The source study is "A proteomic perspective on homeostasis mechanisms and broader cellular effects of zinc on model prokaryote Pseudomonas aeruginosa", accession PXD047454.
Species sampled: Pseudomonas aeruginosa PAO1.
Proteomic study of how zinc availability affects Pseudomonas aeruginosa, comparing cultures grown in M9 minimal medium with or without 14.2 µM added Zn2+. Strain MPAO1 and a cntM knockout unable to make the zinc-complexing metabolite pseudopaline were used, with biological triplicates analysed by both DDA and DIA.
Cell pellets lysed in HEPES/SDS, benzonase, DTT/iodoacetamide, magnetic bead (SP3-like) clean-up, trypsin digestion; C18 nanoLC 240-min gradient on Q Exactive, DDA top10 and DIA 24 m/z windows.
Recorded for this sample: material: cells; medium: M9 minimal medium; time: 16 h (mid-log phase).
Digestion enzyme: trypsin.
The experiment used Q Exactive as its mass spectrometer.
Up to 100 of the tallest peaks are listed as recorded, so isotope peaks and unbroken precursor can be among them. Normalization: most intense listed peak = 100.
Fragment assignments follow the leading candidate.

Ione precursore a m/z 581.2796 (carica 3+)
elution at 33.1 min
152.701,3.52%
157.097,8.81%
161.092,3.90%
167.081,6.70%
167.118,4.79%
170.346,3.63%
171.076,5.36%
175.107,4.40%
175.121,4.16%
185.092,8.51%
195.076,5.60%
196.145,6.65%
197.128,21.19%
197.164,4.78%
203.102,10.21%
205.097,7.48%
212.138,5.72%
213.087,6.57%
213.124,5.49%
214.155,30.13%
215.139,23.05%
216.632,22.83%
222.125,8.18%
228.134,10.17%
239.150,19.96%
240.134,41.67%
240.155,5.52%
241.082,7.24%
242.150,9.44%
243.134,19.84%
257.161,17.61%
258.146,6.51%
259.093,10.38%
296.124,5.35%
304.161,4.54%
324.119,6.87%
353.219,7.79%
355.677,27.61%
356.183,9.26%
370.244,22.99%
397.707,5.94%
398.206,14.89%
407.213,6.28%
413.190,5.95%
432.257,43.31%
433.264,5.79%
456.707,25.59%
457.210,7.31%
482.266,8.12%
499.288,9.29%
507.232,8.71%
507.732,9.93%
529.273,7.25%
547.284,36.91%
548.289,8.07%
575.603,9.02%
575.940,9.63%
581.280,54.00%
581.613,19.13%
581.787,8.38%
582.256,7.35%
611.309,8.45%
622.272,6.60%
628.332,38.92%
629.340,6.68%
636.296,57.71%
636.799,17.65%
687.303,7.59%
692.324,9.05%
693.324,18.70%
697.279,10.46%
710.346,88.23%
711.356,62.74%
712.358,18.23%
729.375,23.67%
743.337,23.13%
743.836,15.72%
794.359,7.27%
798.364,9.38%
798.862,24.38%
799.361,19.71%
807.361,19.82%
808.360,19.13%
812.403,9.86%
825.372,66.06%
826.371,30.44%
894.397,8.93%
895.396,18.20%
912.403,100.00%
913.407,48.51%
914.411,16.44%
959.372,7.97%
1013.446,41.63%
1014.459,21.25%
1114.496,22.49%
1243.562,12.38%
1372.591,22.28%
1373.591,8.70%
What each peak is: y3 +REK 432.257, y3^2 216.632, y4 +D 547.284, y5 +Y 710.346, y5^2 355.677, y6 +D 825.372, y6^2 413.190, y7 +S 912.403, y7^2 456.707, y8 +T 1013.446, y8^2 507.232, y9 +T 1114.496, y10^2 +E 622.272, y11 +E 1372.591, y12^2 +I 743.337, y13^2 +Q 807.361, b2 +KQ 257.161, b3 +I 370.244, b4 +E 499.288, b5 +E 628.332, b6 +T 729.375, b13^2 798.364, y2-H2O 258.146, y4-H2O 529.273, y5-NH3 693.324, y7-H2O 894.397, y13-NH3^2 798.862, b2-H2O 239.150, b2-NH3 240.134, b3-NH3 353.219, b4-NH3 482.266, b5-NH3 611.309, b6-H2O^2 356.183, p-NH3^3 575.603, p^3 581.280, internal-TT-CO 175.107, internal-TT-H2O 185.092, internal-TT 203.102, internal-QI-CO 214.155, internal-IE-CO 215.139, internal-EE-H2O 241.082, internal-QI 242.150, internal-IE 243.134, internal-EE 259.093, b2-H2O iso1 240.155, y3 iso1 433.264, y7^2 iso1 457.210, y8^2 iso1 507.732, y4 iso1 548.289, p-NH3^3 iso1 575.940, p^3 iso1 581.613, b5 iso1 629.340, y5 iso1 711.356, y5 iso2 712.358, y12^2 iso1 743.836, y13-NH3^2 iso1 799.361, y6 iso1 826.371, y7 iso1 913.407, y7 iso2 914.411, y11 iso1 1373.591
Candidates, best first: {"KQIEETTSDYDREK": "confident, 99%"}
Modifications: none | Formula: C72H116N20O30 | Calculated mass: 1740.8166 Da | Bonds covered: 12 of 13 | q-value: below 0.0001 | Organism: Pseudomonas aeruginosa | Residues whose order the peaks leave open: R12-E13